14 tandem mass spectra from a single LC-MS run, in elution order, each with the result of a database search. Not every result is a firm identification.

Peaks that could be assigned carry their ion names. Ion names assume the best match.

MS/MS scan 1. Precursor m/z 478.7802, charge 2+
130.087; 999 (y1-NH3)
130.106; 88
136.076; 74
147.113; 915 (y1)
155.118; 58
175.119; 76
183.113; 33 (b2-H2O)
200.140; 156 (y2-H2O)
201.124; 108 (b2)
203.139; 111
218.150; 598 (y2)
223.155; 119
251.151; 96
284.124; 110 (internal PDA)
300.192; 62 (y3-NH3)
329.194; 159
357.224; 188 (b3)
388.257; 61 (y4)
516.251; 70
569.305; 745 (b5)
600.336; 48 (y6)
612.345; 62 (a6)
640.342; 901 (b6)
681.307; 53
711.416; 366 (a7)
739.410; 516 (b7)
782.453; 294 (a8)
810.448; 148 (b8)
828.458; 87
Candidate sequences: {"ISRPDAVAK": "very strong, 99%"}
Mods: none | Elemental formula: C41H73N13O13 | Backbone bonds with an ion: 6 of 8

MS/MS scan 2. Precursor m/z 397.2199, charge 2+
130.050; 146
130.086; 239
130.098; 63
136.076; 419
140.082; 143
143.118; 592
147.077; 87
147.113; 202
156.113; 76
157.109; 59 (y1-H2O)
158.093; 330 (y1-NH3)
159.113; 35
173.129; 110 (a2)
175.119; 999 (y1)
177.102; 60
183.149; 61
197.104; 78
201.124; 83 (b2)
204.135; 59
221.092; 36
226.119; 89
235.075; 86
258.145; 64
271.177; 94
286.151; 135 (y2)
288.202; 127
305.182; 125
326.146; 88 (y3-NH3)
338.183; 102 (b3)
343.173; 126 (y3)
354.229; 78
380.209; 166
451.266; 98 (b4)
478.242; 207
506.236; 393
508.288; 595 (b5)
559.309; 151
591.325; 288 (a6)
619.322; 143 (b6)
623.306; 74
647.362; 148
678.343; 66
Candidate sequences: {"SLHLGQ(-17.03)R": "strong, 90%"}
Mods: ammonia loss on Q6 | Elemental formula: C34H56N12O10 | Backbone bonds with an ion: 5 of 6

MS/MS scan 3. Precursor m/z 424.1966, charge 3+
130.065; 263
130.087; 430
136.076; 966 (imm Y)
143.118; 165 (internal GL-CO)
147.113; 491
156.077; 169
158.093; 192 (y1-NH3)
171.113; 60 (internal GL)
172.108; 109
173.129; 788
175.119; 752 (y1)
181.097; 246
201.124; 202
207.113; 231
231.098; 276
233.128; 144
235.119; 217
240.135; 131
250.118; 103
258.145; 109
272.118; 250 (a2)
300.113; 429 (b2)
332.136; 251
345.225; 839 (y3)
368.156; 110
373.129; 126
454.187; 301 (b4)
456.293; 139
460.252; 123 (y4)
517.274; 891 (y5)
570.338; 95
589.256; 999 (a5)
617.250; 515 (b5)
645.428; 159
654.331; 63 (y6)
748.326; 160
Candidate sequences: {"C(+39.99)RPGYHGDGLR": "moderate, 75%", "another sequence or form": "very weak, 25%"}

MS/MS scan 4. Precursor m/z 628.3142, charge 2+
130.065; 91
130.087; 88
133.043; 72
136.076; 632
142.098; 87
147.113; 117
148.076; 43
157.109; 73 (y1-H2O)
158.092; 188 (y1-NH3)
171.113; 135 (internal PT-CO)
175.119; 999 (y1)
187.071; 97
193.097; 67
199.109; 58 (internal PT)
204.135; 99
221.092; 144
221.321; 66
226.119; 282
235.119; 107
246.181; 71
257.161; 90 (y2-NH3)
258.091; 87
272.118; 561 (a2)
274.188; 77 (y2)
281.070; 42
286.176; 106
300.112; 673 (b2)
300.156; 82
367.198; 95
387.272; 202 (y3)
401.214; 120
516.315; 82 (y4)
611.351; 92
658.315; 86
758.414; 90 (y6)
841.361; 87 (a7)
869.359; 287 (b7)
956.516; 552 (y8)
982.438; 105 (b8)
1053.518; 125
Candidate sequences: {"C(+39.99)RPTNQEIVR": "moderate, 75%", "another sequence or form": "very weak, 25%"}

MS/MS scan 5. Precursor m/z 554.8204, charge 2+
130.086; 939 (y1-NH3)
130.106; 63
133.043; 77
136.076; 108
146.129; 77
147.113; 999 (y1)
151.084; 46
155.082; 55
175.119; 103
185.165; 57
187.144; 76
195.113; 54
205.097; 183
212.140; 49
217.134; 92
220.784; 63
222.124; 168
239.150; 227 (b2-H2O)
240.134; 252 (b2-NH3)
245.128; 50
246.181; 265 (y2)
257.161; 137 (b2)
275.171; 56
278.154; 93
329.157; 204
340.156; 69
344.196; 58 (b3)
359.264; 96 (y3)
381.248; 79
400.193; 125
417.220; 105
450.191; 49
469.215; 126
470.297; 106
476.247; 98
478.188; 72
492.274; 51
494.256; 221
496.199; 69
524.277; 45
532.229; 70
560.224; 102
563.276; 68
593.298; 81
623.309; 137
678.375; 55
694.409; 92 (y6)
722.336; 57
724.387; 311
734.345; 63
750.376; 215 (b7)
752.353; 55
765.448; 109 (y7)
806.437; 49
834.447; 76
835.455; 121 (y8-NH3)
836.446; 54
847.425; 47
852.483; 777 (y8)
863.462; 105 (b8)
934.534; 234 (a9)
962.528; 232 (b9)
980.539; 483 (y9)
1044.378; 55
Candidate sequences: {"KQSALAELVK and a sodium ion in place of a proton (+21.982 Da), position not fixed by the fragments": "strong, 90%"}

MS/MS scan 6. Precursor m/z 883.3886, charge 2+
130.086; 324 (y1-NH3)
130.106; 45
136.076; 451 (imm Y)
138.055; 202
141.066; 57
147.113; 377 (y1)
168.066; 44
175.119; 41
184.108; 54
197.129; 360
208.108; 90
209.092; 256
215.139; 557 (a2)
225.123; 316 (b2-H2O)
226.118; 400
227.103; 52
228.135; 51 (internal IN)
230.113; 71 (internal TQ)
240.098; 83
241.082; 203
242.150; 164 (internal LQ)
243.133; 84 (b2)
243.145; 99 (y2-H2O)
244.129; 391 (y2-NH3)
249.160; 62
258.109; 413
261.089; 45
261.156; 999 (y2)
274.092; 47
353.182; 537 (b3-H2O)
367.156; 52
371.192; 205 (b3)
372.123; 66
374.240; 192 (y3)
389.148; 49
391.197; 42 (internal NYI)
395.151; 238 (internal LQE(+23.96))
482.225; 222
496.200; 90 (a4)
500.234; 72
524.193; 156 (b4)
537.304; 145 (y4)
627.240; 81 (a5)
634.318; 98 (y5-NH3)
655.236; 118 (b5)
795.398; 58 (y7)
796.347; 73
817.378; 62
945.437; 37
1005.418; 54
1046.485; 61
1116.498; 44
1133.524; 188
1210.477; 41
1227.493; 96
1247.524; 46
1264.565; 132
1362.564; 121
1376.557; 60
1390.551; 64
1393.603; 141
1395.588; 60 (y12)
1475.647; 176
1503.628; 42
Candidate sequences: {"ELQEMSTQGSNYINK + an aluminium ion in place of three protons (+23.958 Da) (site open)": "strong, 90%"}

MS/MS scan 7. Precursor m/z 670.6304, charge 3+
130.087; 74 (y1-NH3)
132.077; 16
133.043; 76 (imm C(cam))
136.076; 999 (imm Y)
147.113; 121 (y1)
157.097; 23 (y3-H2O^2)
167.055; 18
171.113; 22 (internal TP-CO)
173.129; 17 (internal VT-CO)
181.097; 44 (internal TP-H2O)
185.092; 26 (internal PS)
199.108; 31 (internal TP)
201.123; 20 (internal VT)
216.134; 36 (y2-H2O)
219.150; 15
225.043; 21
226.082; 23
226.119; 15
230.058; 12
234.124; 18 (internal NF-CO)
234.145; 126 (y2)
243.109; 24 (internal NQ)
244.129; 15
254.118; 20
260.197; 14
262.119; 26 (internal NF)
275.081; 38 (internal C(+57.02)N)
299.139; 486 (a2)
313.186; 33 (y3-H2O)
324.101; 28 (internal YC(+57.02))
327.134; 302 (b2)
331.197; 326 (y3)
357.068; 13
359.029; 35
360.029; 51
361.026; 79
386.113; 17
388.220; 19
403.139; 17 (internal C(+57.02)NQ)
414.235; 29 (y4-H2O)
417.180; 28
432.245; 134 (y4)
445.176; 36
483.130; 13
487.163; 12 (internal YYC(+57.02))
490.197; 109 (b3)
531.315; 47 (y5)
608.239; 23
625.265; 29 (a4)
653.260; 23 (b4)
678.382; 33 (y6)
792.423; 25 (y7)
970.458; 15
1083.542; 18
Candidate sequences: {"YYYYYC(+57.02)NQNFVTPSK": "moderate, 75%", "another sequence or form": "very weak, 25%"}

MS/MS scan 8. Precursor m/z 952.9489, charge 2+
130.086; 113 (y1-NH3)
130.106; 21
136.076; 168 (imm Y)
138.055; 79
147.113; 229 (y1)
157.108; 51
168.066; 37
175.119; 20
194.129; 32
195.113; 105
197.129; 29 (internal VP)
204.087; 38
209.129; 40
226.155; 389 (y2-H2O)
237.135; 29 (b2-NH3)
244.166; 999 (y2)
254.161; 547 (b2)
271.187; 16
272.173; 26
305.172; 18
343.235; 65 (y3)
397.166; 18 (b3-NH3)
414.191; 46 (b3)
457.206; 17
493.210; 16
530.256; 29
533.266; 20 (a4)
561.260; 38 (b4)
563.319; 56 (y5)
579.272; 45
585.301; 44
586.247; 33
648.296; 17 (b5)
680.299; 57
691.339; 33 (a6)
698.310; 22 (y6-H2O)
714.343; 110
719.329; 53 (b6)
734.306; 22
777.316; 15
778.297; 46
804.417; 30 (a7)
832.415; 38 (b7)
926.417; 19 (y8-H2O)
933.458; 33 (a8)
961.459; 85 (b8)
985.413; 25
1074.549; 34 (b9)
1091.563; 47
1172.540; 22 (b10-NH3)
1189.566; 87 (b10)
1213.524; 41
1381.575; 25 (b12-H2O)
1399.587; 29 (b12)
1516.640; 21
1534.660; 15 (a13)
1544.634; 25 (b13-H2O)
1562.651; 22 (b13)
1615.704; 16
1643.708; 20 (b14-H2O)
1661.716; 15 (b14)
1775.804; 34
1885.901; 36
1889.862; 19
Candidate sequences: {"RPC(+57.02)FSALELDEGYVPK plus an aluminium ion in place of three protons (+23.958 Da), site not determined": "strong, 90%"}

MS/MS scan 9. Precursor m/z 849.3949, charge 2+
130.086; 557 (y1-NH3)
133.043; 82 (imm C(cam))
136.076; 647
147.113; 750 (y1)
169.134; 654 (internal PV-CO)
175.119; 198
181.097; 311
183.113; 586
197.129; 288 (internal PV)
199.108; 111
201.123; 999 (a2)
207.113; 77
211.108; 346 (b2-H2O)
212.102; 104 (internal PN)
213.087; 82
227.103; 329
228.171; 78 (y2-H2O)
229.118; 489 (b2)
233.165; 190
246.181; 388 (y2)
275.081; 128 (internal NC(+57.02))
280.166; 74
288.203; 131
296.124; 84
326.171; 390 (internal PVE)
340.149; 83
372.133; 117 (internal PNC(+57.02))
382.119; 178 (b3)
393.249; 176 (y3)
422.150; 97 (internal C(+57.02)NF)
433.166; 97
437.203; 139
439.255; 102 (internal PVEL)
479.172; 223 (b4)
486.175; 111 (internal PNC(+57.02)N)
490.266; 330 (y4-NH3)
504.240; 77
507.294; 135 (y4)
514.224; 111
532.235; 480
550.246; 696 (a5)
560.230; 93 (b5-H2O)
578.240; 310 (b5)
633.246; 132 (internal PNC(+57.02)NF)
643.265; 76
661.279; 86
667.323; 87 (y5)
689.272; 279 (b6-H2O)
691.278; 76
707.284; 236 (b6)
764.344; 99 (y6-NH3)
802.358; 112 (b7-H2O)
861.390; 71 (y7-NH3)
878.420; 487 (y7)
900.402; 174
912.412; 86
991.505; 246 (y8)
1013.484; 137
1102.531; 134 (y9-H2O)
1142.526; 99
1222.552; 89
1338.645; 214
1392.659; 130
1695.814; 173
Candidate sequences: {"EVEPVELPNC(+57.02)NFVK plus an aluminium ion in place of three protons (+23.958 Da), site not determined": "strong, 90%"}

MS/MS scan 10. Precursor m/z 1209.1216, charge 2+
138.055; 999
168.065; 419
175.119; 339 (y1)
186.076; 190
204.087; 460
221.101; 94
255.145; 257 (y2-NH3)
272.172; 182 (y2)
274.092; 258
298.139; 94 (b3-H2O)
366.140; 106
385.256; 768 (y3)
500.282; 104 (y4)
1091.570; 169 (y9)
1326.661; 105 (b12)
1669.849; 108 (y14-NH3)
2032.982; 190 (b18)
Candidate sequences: {"DSLQVSTPLRNN(+0.98)VIYSEDLPR": "strong, 85%", "another sequence or form": "very weak, 15%"}
Mods: deamidation on N12 | Elemental formula: C104H169N29O37 | Backbone bonds with an ion: 5 of 20

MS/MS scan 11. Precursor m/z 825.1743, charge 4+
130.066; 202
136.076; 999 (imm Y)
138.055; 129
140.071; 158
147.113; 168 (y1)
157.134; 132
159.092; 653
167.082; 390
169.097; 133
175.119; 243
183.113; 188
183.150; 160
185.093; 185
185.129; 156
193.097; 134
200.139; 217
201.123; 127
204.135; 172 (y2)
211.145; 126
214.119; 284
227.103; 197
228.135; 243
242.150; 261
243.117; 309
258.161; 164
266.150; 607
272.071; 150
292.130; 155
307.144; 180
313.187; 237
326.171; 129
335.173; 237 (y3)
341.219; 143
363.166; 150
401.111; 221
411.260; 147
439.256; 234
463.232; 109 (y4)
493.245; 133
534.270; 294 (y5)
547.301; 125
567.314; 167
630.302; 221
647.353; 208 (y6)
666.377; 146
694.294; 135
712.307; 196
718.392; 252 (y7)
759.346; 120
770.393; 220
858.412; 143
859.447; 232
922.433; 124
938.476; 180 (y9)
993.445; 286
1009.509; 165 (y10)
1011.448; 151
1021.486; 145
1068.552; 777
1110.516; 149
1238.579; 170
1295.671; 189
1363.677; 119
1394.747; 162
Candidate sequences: {"AGDFLEAHYNNLRRPYSVAIAGYALAQMGK via the M+1 peak": "strong, 85%", "another sequence or form": "very weak, 15%"}
Mods: none | Elemental formula: C148H226N42O42S | Backbone bonds with an ion: 9 of 29

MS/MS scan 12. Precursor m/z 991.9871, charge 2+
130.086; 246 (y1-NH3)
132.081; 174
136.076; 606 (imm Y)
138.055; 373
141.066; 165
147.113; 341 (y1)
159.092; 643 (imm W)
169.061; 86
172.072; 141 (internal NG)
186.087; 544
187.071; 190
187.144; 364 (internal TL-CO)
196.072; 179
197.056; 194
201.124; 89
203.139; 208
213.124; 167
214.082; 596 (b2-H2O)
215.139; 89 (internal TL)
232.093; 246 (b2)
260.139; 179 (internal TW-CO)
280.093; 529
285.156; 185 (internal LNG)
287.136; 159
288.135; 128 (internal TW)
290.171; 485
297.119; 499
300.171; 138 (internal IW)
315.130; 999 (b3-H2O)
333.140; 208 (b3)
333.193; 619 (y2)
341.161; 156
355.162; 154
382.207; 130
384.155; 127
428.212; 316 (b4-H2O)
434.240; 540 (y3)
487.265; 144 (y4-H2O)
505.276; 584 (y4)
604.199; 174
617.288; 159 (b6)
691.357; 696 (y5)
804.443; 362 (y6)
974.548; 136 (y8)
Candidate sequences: {"(+57.02)-SSTLNGYDNGIIWATWK": "moderate, 75%", "another sequence or form": "very weak, 25%"}

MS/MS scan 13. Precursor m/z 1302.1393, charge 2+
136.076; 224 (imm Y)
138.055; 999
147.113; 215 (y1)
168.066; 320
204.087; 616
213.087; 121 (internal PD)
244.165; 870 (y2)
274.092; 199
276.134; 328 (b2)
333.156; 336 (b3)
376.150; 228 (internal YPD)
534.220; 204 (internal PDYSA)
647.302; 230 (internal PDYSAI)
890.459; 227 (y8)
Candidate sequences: {"FQGLDLNEELYLGGYPDYSAIPK via the M+1 peak": "weak, 55%", "another sequence or form": "weak, 45%"}

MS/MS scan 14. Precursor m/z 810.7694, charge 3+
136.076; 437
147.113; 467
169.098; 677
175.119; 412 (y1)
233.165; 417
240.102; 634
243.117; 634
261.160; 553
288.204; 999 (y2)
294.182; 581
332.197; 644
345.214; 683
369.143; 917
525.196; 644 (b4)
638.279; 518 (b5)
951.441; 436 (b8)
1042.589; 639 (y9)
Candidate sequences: {"C(+39.99)MHLLLEAVPAVAPQTSILDLR": "very weak, 35%", "another sequence or form": "moderate, 65%"}

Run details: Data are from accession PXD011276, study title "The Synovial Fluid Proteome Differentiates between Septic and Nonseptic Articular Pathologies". Derived from Equus caballus. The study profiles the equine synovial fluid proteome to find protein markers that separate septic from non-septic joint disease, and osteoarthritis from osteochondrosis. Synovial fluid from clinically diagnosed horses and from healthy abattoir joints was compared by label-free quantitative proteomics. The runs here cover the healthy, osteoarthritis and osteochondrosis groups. Experimental condition: material: synovial fluid; health: osteoarthritis; extract: ProteoMiner low-abundance protein enrichment, on-bead tryptic digest. Digestion protease: trypsin. Spectra were acquired on Q Exactive.